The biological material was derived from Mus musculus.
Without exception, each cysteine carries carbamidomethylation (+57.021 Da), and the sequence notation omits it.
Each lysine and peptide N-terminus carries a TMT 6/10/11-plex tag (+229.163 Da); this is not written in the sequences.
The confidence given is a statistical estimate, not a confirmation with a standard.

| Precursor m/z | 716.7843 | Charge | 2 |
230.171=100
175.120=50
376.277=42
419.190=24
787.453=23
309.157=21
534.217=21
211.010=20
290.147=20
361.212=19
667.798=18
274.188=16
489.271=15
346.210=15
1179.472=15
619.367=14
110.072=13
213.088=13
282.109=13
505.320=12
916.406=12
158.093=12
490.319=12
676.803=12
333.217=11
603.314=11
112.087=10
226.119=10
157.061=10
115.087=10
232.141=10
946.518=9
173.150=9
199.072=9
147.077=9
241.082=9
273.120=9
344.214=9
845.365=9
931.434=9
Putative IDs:
#1 MQNT[+79.9663]DDEDR, very high, 99%
Modified residues: phosphorylation on T4
Intensity explained: 49%
Bonds covered: 7 of 8
From protein: RNA polymerase-associated protein LEO1 (Leo1, Q5XJE5)
Position in protein: 186-194
Measured neutral mass: 1431.554 Da
Fragment matches: imm. R-NH3 at 112.087 | y1-NH3 at 158.093 | y1 at 175.120 | whole tag at 230.171 | y2-NH3 at 273.120 | y2 at 290.147 | a1 at 333.217 | b1 at 361.212 | y3 at 419.190 | b2 at 489.271 | y4 at 534.217 | b3 at 603.314 | parent-H3PO4^2+ at 667.798 | b6-H3PO4 at 916.406